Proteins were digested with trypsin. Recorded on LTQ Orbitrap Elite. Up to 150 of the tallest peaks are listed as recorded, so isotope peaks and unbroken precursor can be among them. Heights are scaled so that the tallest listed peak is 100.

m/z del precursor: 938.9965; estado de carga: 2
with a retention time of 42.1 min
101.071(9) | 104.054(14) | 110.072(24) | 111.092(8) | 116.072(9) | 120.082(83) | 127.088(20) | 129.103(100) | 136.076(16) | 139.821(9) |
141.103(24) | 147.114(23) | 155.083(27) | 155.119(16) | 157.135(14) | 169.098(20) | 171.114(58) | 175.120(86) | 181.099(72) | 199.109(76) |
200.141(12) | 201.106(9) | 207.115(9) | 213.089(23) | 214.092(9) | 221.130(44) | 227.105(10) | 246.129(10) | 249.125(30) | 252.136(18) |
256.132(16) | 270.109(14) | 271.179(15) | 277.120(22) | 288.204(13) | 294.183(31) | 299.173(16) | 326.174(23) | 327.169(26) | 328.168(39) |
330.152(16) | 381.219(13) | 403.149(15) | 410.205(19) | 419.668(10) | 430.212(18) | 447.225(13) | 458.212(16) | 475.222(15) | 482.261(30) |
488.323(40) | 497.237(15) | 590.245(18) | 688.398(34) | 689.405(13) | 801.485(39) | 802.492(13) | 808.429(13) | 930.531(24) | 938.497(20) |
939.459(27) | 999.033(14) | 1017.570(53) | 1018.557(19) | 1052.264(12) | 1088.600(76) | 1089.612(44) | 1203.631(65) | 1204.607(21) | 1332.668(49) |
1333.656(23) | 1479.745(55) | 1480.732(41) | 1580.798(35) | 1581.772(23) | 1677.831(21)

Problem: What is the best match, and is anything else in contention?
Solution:
1. KAPTFEDASEIAESILR	high, 99%

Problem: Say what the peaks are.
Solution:
y1	175.120
Imm-F	120.082
y10	1088.600
y11	1203.631
y13	1479.745
y9	1017.570
y12	1332.668
y10+i	1089.612
y4	488.323
y7	801.485
y14	1580.798
y6	688.398
y8	930.531
y15	1677.831
internal PTFE	475.222
y2-17	271.179
internal EDAS	403.149
y6+i	689.405
y7+i	802.492
y2	288.204
b4-17	381.219
b2	200.141

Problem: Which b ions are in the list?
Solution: b2.

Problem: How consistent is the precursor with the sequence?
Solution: Calculated m/z: 938.9862; error: +11.0 ppm.

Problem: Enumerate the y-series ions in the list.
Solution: y1, y2, y4, y6, y7, y8, y9, y10, y11, y12, y13, y14 and y15.